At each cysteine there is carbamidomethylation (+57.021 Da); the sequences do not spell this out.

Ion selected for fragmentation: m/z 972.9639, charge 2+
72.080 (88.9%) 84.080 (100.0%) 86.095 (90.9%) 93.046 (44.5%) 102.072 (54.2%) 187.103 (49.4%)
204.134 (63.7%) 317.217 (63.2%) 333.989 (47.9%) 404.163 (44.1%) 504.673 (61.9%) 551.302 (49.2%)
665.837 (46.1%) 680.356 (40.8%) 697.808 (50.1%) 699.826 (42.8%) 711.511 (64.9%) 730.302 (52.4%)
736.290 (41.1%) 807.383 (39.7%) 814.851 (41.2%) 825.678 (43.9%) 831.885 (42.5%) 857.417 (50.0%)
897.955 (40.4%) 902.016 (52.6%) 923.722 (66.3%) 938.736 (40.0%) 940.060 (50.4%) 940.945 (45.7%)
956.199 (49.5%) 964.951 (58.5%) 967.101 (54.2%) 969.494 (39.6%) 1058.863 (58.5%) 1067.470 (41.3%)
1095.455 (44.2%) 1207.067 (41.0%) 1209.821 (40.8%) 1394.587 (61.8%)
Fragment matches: {"84.080": "imm K-NH3", "86.095": "imm L/I", "72.080": "imm V", "204.134": "y2", "317.217": "y3", "1394.587": "b13", "697.808": "b13++", "665.837": "y12++", "1095.455": "b10", "814.851": "b15++", "680.356": "y6"}
Sequence: VAEAEDHIDDAVEYAIGK
How sure: 35%

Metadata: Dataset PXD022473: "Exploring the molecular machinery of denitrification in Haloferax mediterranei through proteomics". This one is from Haloferax mediterranei ATCC 33500. The sample: strain: R-4 (ATCC 33500); material: membrane fraction (detergent micelles); genotype: wild type; treatment: anaerobic with 50 mM nitrate (denitrifying); time: 6 days anaerobic incubation; medium: 20% salt water with 0.5% yeast extract; extract: Triton X-100 solubilised membrane proteins; method: reversed-phase peptide LC, positive ESI QTOF, Auto MS/MS. Protein cleavage by trypsin. Frag. method: CID.